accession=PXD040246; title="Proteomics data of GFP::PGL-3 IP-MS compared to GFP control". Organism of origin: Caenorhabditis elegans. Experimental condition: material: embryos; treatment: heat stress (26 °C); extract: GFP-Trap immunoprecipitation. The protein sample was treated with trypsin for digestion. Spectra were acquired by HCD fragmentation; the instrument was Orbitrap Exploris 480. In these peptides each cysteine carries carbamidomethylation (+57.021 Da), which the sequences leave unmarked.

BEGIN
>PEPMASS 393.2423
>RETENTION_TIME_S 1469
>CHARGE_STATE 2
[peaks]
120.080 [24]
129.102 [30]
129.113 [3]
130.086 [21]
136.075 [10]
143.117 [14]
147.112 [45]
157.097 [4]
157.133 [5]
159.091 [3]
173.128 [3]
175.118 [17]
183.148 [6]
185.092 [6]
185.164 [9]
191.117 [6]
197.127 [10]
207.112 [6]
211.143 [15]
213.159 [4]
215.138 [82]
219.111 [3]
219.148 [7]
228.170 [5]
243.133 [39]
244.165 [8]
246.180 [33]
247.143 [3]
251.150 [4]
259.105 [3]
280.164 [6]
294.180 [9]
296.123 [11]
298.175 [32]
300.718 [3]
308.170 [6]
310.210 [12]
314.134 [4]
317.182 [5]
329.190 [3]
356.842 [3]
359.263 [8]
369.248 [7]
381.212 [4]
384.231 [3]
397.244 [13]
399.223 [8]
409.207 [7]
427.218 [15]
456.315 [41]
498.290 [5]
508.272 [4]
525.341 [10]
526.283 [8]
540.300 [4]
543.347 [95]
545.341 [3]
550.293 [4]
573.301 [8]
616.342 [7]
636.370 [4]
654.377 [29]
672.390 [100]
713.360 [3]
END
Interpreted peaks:
- 147.112: y1
- 246.180: y2
- 359.263: y3
- 456.315: y4
- 543.347: y5
- 672.390: y6
- 243.133: b2
- 427.218: b4
- 540.300: b5
- 129.102: y1-H2O
- 130.086: y1-NH3
- 228.170: y2-H2O
- 525.341: y5-H2O
- 654.377: y6-H2O
- 409.207: b4-H2O
- 215.138: a2
- 399.223: a4
- 384.231: prec-H2O^2
- 157.097: int. SP-CO
- 183.148: int. PL-CO
- 185.092: int. SP
- 185.164: int. LV-CO
- 211.143: int. PL
- 213.159: int. LV
- 280.164: int. SPL-H2O
- 296.123: int. ESP-H2O
- 298.175: int. SPL
- 310.210: int. PLV
- 314.134: int. ESP
- 397.244: int. SPLV
Top hit: IESPLVK (confidence 98%)
Theoretical neutral mass: 784.4695 Da
Error: +0.8 ppm
Intensity explained: 76%
Bonds covered: 6 of 6
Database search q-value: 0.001
Precursor neutral mass: 784.470 Da